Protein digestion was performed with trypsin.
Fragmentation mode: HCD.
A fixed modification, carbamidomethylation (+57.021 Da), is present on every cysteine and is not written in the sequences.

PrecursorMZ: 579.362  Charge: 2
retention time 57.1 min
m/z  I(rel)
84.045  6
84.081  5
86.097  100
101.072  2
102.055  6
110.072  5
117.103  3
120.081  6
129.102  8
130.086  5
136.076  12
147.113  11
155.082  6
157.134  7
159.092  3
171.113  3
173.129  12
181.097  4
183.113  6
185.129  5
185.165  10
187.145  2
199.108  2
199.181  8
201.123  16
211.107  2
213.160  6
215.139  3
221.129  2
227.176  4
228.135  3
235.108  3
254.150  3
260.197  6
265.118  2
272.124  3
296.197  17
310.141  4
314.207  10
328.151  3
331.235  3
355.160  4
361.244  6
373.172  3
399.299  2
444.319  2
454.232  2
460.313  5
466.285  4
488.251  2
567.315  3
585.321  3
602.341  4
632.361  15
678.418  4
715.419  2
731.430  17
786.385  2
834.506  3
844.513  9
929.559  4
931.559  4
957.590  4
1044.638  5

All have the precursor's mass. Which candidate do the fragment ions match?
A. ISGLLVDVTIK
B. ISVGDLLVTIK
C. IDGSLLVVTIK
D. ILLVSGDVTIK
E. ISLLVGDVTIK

Answer E: ISLLVGDVTIK. Per candidate, the matched b and y ions number 7 for A, 8 for B, 6 for C, 9 for D and 11 for E.

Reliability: firm, 99%
Assigned peaks: imm. K-NH3 = 84.081 | imm. L/I = 86.097 | y1-H2O = 129.102 | y1-NH3 = 130.086 | y1 = 147.113 | a2 = 173.129 | b2-H2O = 183.113 | internal TI-CO = 187.145 | internal LL-CO = 199.181 | b2 = 201.123 | internal TI = 215.139 | internal LL = 227.176 | y2 = 260.197 | internal VGD = 272.124 | b3-H2O = 296.197 | b3 = 314.207 | y3 = 361.244 | internal GDVT = 373.172 | y4 = 460.313 | y6 = 632.361 | y7 = 731.430 | y8 = 844.513 | y9 = 957.590 | y10 = 1044.638
Likely also present: VLYTPTEPGVYAIAIK/3 at m/z 579.00, with b2 = 213.160 | y3 = 331.235 | y4 = 444.319 | y6 = 678.418 | y8 = 834.506 | y9 = 931.559